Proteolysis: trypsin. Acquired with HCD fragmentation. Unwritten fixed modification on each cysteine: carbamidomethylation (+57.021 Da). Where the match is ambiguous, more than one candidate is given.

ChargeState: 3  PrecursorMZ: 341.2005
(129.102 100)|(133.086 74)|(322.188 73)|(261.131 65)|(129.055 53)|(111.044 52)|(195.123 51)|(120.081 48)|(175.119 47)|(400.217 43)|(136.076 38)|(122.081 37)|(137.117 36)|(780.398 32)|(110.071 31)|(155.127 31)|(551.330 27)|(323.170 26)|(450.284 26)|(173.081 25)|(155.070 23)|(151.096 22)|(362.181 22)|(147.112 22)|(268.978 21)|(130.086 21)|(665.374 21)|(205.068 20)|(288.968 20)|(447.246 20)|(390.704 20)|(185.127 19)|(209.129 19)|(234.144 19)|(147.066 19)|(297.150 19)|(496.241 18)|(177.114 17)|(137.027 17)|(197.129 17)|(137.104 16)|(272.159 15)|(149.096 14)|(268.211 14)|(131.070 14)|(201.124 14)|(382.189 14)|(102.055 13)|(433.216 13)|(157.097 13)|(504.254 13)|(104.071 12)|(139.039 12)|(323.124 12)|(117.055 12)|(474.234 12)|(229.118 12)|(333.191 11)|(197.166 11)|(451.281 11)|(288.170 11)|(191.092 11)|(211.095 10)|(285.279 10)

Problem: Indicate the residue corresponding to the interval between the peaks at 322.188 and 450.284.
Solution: Difference 128.096, in line with lysine (K) (residue mass 128.095).

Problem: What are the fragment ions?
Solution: 175.119 y1 +R; 322.188 y2 +F; 450.284 y3 +K; 551.330 y4 +T; 665.374 y5 +N; 333.191 y5++; 780.398 y6 +D; 390.704 y6++; 447.246 y7++ +L; 382.189 y6-NH3++; 120.081 immonium F

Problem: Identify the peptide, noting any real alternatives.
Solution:
  KLDNTKFR | almost certain

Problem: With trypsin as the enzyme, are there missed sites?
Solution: 2 (after K1 and K6).

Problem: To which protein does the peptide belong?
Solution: Serine/arginine-rich splicing factor 1 (SRSF1, Q07955), residues 174 to 181.

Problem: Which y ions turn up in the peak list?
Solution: y1, y2, y3, y4, y5, y6 and y7.

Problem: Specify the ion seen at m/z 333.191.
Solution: The annotation at m/z 333.191 is y5++, which stands for the last 5 residues (NTKFR), charge 2+.